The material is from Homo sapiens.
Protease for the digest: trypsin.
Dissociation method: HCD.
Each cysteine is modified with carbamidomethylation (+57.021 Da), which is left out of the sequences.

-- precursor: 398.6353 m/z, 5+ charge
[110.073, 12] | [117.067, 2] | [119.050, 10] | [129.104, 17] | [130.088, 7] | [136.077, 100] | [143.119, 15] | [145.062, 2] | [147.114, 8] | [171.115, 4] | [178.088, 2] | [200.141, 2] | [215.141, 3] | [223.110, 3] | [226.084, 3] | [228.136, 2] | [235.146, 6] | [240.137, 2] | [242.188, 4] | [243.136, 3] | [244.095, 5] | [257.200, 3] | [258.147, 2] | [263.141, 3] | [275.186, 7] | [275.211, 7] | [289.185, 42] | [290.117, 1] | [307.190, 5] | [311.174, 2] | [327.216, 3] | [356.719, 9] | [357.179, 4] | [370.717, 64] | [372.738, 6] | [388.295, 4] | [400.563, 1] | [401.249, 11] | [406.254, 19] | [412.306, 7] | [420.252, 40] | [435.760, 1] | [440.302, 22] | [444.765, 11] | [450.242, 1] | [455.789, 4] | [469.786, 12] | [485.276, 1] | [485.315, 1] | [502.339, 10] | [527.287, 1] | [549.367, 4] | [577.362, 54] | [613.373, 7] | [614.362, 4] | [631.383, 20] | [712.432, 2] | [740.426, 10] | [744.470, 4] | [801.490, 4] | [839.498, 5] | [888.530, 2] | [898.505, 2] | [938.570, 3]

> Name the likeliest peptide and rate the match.
1) RLGLHYVVYSGLENIKK: 0.99

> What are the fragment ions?
y1 = 147.114, y2 = 275.211, y3 = 388.295, y4 = 502.339, y5 = 631.383, y6 = 744.470, y6++ = 372.738, y7 = 801.490, y7++ = 401.249, y8 = 888.530, y8++ = 444.765, b3 = 327.216, b4 = 440.302, b5 = 577.362, b5++ = 289.185, b6 = 740.426, b6++ = 370.717, b7 = 839.498, b7++ = 420.252, b8 = 938.570, b8++ = 469.786, y1-H2O = 129.104, y1-NH3 = 130.088, y2-H2O = 257.200, y4-NH3 = 485.315, y5-H2O = 613.373, y5-NH3 = 614.362, y5-H2O++ = 307.190, y8-H2O++ = 435.760, a4 = 412.306, a5 = 549.367, a6 = 712.432, int SG-CO = 117.067, int LG-CO = 143.119, int SG = 145.062, int LG = 171.115, int NI-CO = 200.141, int LE-CO = 215.141, int EN-H2O = 226.084, int NI = 228.136, int YV-CO = 235.146, int SGL-H2O = 240.137, int IK = 242.188, int LE = 243.136, int EN = 244.095, int SGL = 258.147, int YV = 263.141, int LEN = 357.179, int ENIK = 485.276, imm(H) = 110.073, imm(Y) = 136.077

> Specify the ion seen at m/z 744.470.
At m/z 744.470 the ion is y6, which denotes the last 6 residues (LENIKK), charge 1+.

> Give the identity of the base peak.
It is imm(Y) at m/z 136.077: the immonium ion of tyrosine.

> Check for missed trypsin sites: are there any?
Missed cleavages: 2; C-terminal to R1 and K16.

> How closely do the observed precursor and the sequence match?
The expected m/z is 398.6314, making the error +9.7 ppm.